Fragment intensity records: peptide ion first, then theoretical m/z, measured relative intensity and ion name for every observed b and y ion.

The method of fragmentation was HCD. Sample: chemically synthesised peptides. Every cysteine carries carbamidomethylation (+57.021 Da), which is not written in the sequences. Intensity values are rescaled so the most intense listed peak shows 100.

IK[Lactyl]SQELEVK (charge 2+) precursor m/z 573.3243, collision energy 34
pk 832.441 100 [y7+]
pk 1032.557 36 [y8+]
pk 147.113 26 [y1+]
pk 314.207 21 [b2+]
pk 246.181 19 [y2+]
pk 488.308 11 [y4+]
pk 745.409 9 [y6+]
pk 617.350 9 [y5+]
pk 516.782 8 [y8++]
pk 375.224 8 [y3+]
pk 658.341 6 [b5+]
pk 401.239 6 [b3+]
pk 771.425 2 [b6+]
pk 529.298 1 [b4+]
pk 329.674 1 [b5++]

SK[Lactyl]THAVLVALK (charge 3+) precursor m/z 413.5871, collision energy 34
pk 147.113 100 [y1+]
pk 597.299 44 [b5+]
pk 696.367 43 [b6+]
pk 331.234 38 [y3+]
pk 260.197 36 [y2+]
pk 272.197 34 [y5++]
pk 526.262 34 [b4+]
pk 809.452 31 [b7+]
pk 430.302 27 [y4+]
pk 263.635 26 [b4++]
pk 713.492 25 [y7+]
pk 543.386 22 [y5+]
pk 425.779 19 [y8++]
pk 299.153 14 [b5++]
pk 642.455 13 [y6+]
pk 288.155 11 [b2+]
pk 908.520 11 [b8+]
pk 389.203 10 [b3+]
pk 348.687 7 [b6++]
pk 476.303 7 [y9++]
pk 357.250 5 [y7++]

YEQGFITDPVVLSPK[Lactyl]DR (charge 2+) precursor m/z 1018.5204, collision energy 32
pk 1082.620 100 [y9+]
pk 1298.695 61 [y11+]
pk 674.347 50 [y5+]
pk 587.315 33 [y4+]
pk 787.431 31 [y6+]
pk 625.262 27 [b5+]
pk 886.499 26 [y7+]
pk 1411.779 24 [y12+]
pk 1197.647 24 [y10+]
pk 421.172 22 [b3+]
pk 293.113 22 [b2+]
pk 478.193 16 [b4+]
pk 175.119 14 [y1+]
pk 954.420 10 [b8+]
pk 1615.869 9 [y14+]
pk 738.346 9 [b6+]
pk 839.393 3 [b7+]
pk 985.568 3 [y8+]
pk 1150.542 3 [b10+]
pk 1249.610 3 [b11+]
pk 1558.848 3 [y13+]
pk 290.146 3 [y2+]
pk 1362.694 2 [b12+]
pk 706.393 2 [y12++]
pk 1051.473 1 [b9+]
pk 541.814 1 [y9++]
pk 808.438 1 [y14++]
pk 1743.928 1 [y15+]

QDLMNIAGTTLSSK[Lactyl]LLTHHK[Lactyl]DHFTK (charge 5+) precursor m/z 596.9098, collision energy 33
pk 911.976 100 [y14++]
pk 602.260 57 [b5+]
pk 968.518 36 [y15++]
pk 868.460 31 [y13++]
pk 357.177 28 [b3+]
pk 724.886 25 [y11++]
pk 532.288 19 [y4+]
pk 1019.042 18 [y16++]
pk 668.344 16 [y10++]
pk 715.344 16 [b6+]
pk 824.944 16 [y12++]
pk 488.217 13 [b4+]
pk 244.093 12 [b2+]
pk 611.802 12 [y9++]
pk 984.490 11 [y7+]
pk 248.160 11 [y2+]
pk 1222.596 9 [y9+]
pk 608.320 8 [y14+++]
pk 1121.549 7 [y8+]
pk 395.229 7 [y3+]
pk 147.113 7 [y1+]
pk 579.309 7 [y13+++]
pk 646.014 7 [y15+++]
pk 847.431 6 [y6+]
pk 1335.680 5 [y10+]
pk 732.387 4 [y18+++]
pk 647.315 4 [y5+]
pk 679.697 4 [y16+++]
pk 561.278 3 [y8++]
pk 492.749 3 [y7++]
pk 1448.765 2 [y11+]
pk 713.380 2 [y17+++]
pk 1293.653 2 [b22++]
pk 1098.076 2 [y18++]
pk 550.298 2 [y12+++]

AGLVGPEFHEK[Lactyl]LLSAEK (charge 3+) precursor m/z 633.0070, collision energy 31
pk 778.901 100 [y13++]
pk 242.150 59 [b3+]
pk 750.391 34 [y12++]
pk 828.436 29 [y14++]
pk 147.113 25 [y1+]
pk 434.225 18 [y4+]
pk 637.343 14 [y10++]
pk 732.398 12 [b13++]
pk 624.335 11 [b7+]
pk 1126.610 10 [y9+]
pk 547.309 9 [y5+]
pk 563.809 9 [y9++]
pk 989.551 9 [y8+]
pk 276.155 8 [y2+]
pk 347.193 7 [y3+]
pk 129.066 7 [b2+]
pk 1273.679 6 [y10+]
pk 913.488 5 [y16++]
pk 341.218 5 [b4+]
pk 660.393 5 [y6+]
pk 860.509 3 [y7+]
pk 1402.721 2 [y11+]
pk 884.978 2 [y15++]
pk 398.240 2 [b5+]
pk 1556.796 1 [y13+]
pk 701.864 1 [y11++]
pk 619.314 1 [b11++]
pk 908.462 1 [b9+]
pk 495.293 1 [b6+]

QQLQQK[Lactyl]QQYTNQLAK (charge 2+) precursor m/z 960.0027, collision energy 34
pk 257.124 100 [b2+]
pk 218.150 45 [y2+]
pk 573.336 43 [y5+]
pk 370.208 42 [b3+]
pk 147.113 42 [y1+]
pk 1093.564 37 [y9+]
pk 1293.680 37 [y10+]

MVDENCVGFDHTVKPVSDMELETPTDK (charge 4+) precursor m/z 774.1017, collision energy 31
pk 460.240 100 [y4+]
pk 231.116 94 [b2+]
pk 955.097 54 [y25+++]
pk 147.113 45 [y1+]
pk 1021.491 37 [y18++]
pk 690.330 32 [y6+]
pk 731.343 31 [y13++]
pk 803.415 30 [y7+]
pk 262.140 27 [y2+]
pk 561.288 26 [y5+]
pk 1265.557 25 [y11+]
pk 346.143 24 [b3+]
pk 1123.536 23 [y20++]
pk 1461.678 22 [y13+]
pk 795.390 22 [y14++]
pk 1063.498 21 [y9+]
pk 932.457 17 [y8+]
pk 1173.070 16 [y21++]
pk 911.073 15 [b24+++]
pk 1178.525 14 [y10+]
pk 958.438 13 [b17++]
pk 363.187 9 [y3+]
pk 873.740 8 [y23+++]
pk 642.987 8 [y17+++]
pk 749.360 8 [y20+++]
pk 1095.025 7 [y19++]
pk 639.294 6 [b17+++]
pk 532.252 6 [y9++]
pk 963.977 5 [y17++]
pk 610.283 5 [b16+++]
pk 914.921 5 [b16++]
pk 1364.625 5 [y12+]
pk 988.120 5 [y26+++]
pk 895.448 4 [y16++]
pk 1267.056 4 [b22++]
pk 230.624 4 [y4++]
pk 402.211 4 [y7++]
pk 475.186 3 [b4+]
pk 749.259 3 [b6+]
pk 682.816 3 [y12++]
pk 1589.773 3 [y14+]
pk 844.924 3 [y15++]
pk 835.726 2 [y22+++]
pk 1081.471 2 [b19++]
pk 865.387 2 [b15++]
pk 1504.620 2 [b13+]
pk 589.229 2 [b5+]
pk 1145.993 1 [b20++]
pk 1253.085 1 [y22++]
pk 1688.841 1 [y15+]
pk 1789.889 1 [y16+]
pk 1317.580 1 [b23++]
pk 577.261 1 [b15+++]
pk 633.282 1 [y11++]

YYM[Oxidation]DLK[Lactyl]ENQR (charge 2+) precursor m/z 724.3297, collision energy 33
pk 974.490 100 [y7+]
pk 746.379 78 [y5+]
pk 546.263 52 [y4+]
pk 859.463 51 [y6+]
pk 1121.526 36 [y8+]
pk 417.220 27 [y3+]
pk 327.134 19 [b2+]
pk 175.119 18 [y1+]
pk 474.169 13 [b3+]
pk 589.196 11 [b4+]
pk 303.178 9 [y2+]
pk 561.266 6 [y8++]
pk 1284.589 5 [y9+]
pk 642.798 3 [y9++]
pk 430.235 2 [y6++]
pk 373.693 1 [y5++]

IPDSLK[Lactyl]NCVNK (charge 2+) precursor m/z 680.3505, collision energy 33
pk 261.156 100 [y2+]
pk 147.113 52 [y1+]
pk 413.203 37 [b4+]
pk 360.224 24 [y3+]
pk 211.144 20 [b2+]
pk 326.171 16 [b3+]
pk 726.403 15 [b6+]
pk 840.446 11 [b7+]
pk 526.287 10 [b5+]
pk 623.808 7 [y10++]
pk 420.727 6 [b7++]